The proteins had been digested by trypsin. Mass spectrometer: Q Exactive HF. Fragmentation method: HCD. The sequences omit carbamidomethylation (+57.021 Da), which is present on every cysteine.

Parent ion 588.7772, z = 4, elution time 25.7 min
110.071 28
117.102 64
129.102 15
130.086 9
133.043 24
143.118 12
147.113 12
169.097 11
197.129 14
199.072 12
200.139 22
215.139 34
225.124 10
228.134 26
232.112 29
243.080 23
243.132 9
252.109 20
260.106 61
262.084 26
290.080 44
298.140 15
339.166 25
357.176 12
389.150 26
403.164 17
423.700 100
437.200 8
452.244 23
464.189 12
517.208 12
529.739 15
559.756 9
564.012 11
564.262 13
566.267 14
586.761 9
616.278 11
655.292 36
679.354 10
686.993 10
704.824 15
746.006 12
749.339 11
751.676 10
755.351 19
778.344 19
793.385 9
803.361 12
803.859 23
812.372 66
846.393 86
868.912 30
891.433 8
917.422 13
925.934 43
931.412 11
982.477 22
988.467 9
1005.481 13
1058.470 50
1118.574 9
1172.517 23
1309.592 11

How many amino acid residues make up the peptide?
A total of 20 residues.

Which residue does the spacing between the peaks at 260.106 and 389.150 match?
The spacing comes out at 129.044. That corresponds to glutamate (E), residue mass 129.043.

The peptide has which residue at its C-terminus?
The residue is lysine (K).

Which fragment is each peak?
{"110.071": "imm. H", "129.102": "y1-H2O", "130.086": "y1-NH3", "133.043": "imm. C(cam)", "147.113": "y1", "200.139": "internal LN-CO", "215.139": "internal EL-CO", "225.124": "internal EL-H2O", "228.134": "internal LN", "232.112": "a2", "243.132": "internal EL", "252.109": "internal HN", "260.106": "b2", "262.084": "internal CE-CO", "290.080": "internal CE", "339.166": "internal ELN-H2O", "357.176": "internal ELN", "389.150": "b3", "403.164": "internal CEL", "423.700": "y7^2+", "437.200": "y11^3+", "464.189": "internal HNPD", "517.208": "internal CELN", "529.739": "y9^2+", "564.012": "y19^4+", "564.262": "y19^4+ isotope", "586.761": "y10^2+", "616.278": "b5", "655.292": "y11^2+", "704.824": "y12^2+", "749.339": "y6", "751.676": "y19^3+", "755.351": "y13^2+", "803.361": "y14-H2O^2+", "803.859": "y14-NH3^2+", "812.372": "y14^2+", "846.393": "y7", "868.912": "y15^2+", "917.422": "y16-NH3^2+", "925.934": "y16^2+", "982.477": "y17^2+", "1058.470": "y9", "1172.517": "y10"}

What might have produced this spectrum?
VCELNINTVHNPDPCHGTFK
ID confidence: 99%